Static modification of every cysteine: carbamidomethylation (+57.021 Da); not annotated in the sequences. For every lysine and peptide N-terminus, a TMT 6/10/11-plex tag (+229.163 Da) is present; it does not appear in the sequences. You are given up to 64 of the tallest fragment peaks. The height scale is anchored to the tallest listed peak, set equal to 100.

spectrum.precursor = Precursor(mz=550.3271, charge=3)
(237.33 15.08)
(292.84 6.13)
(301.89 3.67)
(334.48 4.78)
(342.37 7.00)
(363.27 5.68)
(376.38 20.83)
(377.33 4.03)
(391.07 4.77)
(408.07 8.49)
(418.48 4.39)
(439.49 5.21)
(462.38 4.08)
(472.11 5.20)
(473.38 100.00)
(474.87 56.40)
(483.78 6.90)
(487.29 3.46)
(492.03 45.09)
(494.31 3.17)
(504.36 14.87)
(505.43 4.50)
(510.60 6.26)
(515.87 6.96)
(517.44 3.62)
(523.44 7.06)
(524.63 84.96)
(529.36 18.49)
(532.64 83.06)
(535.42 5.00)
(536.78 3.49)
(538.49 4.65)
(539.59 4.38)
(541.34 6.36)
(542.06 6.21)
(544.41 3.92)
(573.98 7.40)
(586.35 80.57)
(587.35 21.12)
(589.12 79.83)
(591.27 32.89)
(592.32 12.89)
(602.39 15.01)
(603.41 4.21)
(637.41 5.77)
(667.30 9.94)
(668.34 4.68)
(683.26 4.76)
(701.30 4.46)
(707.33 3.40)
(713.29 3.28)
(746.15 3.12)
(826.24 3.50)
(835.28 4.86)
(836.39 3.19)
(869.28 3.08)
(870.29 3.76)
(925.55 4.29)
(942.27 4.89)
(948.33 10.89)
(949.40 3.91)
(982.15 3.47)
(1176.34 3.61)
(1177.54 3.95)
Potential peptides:
1. EQVPPPAVEPK | 99%
Monoisotopic mass: 1647.9602 Da
Mass error: -0.4 ppm
Share of listed intensity explained: 62%
From protein: Transmembrane protein 214 (TMEM214, Q6NUQ4)
Species: Homo sapiens
Assigned peaks: y1 = 376.38; y2 = 473.38; y2++ = 237.33; y3 = 602.39; y7++ = 483.78; y8++ = 532.64; b2 = 487.29; b3 = 586.35; b7++ = 474.87; b8++ = 524.63; b9++ = 589.12; y1 13C = 377.33; b3 13C = 587.35; y3 13C = 603.41

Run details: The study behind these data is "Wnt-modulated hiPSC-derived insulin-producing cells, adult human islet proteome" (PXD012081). The sample was obtained from Homo sapiens. The sample: run type: fraction series; material: hiPSC-derived pancreatic endocrine cells and adult pancreatic islets (mixed in TMT pool); extract: basic pH reversed-phase peptide fraction. Proteins were digested with trypsin. The measurements used Orbitrap Fusion as the mass spectrometer and CID for fragmentation. Fragment masses are of low resolution, good to about 0.5 m/z.